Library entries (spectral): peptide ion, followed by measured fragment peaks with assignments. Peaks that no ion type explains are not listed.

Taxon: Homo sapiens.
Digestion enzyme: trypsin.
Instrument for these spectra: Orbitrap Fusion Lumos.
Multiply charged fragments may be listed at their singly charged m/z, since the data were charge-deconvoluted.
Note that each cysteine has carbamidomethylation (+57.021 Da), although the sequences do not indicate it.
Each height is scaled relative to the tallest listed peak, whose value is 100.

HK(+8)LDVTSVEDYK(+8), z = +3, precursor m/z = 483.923
110.071: I = 17 <H immonium>
136.076: I = 23 <Y immonium>
137.116: I = 24 <y1-18>
155.127: I = 20 <y1>
185.128: I = 40 <b3-18^2>
251.647: I = 15 <b4^2>
256.164: I = 15 <b2-18>
318.190: I = 67 <y2>
502.285: I = 25 <b4>
562.261: I = 33 <y4>
566.789: I = 13 <b10^2>
601.355: I = 17 <b5>
661.328: I = 39 <y5>
684.389: I = 27 <b6-18>
748.361: I = 100 <y6>
849.409: I = 35 <y7>
Probability: 99%